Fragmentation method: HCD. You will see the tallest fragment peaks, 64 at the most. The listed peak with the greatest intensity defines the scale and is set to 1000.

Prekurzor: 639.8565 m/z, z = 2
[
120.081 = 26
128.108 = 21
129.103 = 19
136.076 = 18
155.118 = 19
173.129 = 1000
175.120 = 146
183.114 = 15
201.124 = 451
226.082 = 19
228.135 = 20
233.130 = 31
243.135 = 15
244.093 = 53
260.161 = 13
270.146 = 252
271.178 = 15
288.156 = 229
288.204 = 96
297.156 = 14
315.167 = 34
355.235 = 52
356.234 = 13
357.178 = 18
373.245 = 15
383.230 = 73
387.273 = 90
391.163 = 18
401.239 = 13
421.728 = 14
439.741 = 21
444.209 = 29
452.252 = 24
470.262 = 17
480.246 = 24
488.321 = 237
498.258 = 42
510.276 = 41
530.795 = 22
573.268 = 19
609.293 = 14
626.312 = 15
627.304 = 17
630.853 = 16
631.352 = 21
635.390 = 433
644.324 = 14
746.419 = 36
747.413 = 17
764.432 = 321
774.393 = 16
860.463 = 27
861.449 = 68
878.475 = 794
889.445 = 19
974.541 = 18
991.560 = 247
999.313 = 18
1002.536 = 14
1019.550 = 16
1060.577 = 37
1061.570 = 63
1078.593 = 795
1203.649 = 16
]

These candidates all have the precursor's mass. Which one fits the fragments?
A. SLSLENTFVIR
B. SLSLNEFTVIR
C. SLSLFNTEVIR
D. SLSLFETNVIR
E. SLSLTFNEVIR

Candidate B, SLSLNEFTVIR. In terms of matched b and y ions, the counts are 12 for A, 14 for B, 10 for C, 10 for D and 10 for E.

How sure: almost certain
What each peak is: 120.081 imm(F), 173.129 a2, 175.120 y1, 183.114 b2-H2O, 201.124 b2, 226.082 internal NE-H2O, 228.135 internal LN, 244.093 internal NE, 260.161 a3, 270.146 b3-H2O, 271.178 y2-NH3, 288.156 b3, 288.204 y2, 297.156 internal SLN-H2O, 315.167 internal SLN, 357.178 internal LNE, 373.245 a4, 383.230 b4-H2O, 387.273 y3, 391.163 internal NEF, 401.239 b4, 439.741 y7 2+, 444.209 internal SLNE, 488.321 y4, 498.258 b5-NH3, 530.795 y9-H2O 2+, 626.312 b6-H2O, 627.304 b6-NH3, 630.853 precursor-H2O 2+, 631.352 precursor-H2O 2+ isotope, 635.390 y5, 644.324 b6, 746.419 y6-H2O, 747.413 y6-NH3, 764.432 y6, 860.463 y7-H2O, 861.449 y7-NH3, 878.475 y7, 974.541 y8-NH3, 991.560 y8, 1060.577 y9-H2O, 1061.570 y9-NH3, 1078.593 y9